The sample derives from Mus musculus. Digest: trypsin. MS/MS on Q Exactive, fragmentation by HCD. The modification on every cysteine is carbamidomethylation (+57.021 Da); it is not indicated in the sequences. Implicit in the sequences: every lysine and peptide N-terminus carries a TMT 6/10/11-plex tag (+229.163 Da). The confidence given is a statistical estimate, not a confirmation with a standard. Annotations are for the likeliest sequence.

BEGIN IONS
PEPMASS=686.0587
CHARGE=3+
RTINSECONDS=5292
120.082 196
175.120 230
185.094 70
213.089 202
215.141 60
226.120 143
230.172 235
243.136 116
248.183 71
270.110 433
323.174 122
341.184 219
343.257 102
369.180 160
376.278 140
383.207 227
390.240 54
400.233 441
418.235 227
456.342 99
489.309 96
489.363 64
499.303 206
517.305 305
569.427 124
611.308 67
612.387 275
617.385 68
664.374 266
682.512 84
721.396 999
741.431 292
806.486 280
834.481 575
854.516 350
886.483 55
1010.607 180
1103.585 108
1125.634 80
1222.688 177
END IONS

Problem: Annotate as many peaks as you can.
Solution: 120.082: immonium F, 175.120: y1, 185.094: int. PD-CO, 213.089: int. PD, 215.141: int. LE-CO, 226.120: int. PQ, 230.172: cleaved tag, 243.136: int. LE, 270.110: int. PDG, 369.180: int. PDGV, 383.207: y3-NH3, 390.240: a2, 400.233: y3, 418.235: b2, 489.309: a3, 499.303: y4, 517.305: b3, 611.308: int. PDGVLE, 612.387: y5, 664.374: b4, 721.396: b5, 741.431: y6, 806.486: a6, 834.481: b6, 854.516: y7, 1010.607: y9, 1103.585: b9, 1125.634: y10, 1222.688: y11

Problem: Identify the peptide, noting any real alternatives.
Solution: GMVFGIPDGVLELVPQR [90%]

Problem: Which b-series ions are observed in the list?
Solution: b2, b3, b4, b5, b6 and b9.

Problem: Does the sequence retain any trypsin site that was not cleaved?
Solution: None present.

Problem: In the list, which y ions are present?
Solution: y1, y3, y4, y5, y6, y7, y9, y10 and y11.